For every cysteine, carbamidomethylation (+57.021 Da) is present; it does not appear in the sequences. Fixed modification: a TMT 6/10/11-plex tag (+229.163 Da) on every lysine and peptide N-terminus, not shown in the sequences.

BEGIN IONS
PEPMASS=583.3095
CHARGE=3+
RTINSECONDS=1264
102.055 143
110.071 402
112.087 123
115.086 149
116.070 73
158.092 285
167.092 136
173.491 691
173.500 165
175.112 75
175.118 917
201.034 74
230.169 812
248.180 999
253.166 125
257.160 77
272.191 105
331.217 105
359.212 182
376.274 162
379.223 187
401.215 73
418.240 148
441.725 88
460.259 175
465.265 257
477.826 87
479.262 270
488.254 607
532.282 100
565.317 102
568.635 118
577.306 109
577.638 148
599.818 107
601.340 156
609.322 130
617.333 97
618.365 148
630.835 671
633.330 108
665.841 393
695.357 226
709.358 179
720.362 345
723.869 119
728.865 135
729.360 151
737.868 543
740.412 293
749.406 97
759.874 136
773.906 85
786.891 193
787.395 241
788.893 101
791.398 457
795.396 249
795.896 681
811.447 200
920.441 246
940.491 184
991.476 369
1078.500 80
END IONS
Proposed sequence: EELRAEASTNSGVR
Reliability: 99%
PTMs: only the fixed ones | Calculated monoisotopic mass: 1746.9063 Da | Mass error: +0.2 ppm | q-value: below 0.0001 | Measured neutral mass: 1746.907 Da | Order not shown by the fragments: none
Assignments:
ion	m/z
E immonium	102.055
R-NH3 immonium	112.087
y1-NH3+	158.092
y1+	175.118
intact tag	230.169
y2-NH3+	257.160
a1+	331.217
b1+	359.212
b4++	379.223
y4-NH3+	401.215
y4+	418.240
a2+	460.259
b6++	479.262
b2+	488.254
y5+	532.282
p-H2O+++	577.306
p-NH3+++	577.638
b9-H2O++	599.818
b3+	601.340
y12++	630.835
y6+	633.330
b10++	665.841
y13++	695.357
b11++	709.358
y7+	720.362
b12-H2O++	728.865
b12-NH3++	729.360
b12++	737.868
b4-NH3+	740.412
b13++	787.395
y8+	791.398
b5-NH3+	811.447
y9+	920.441
b6-NH3+	940.491
y10+	991.476

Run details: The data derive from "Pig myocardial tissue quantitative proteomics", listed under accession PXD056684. Sampled organism(s): Sus scrofa domesticus. Conditions of this sample: strain: Large White; material: myocardial tissue. Digestion of the proteins employed trypsin. Spectra were recorded on Orbitrap Fusion using HCD fragmentation.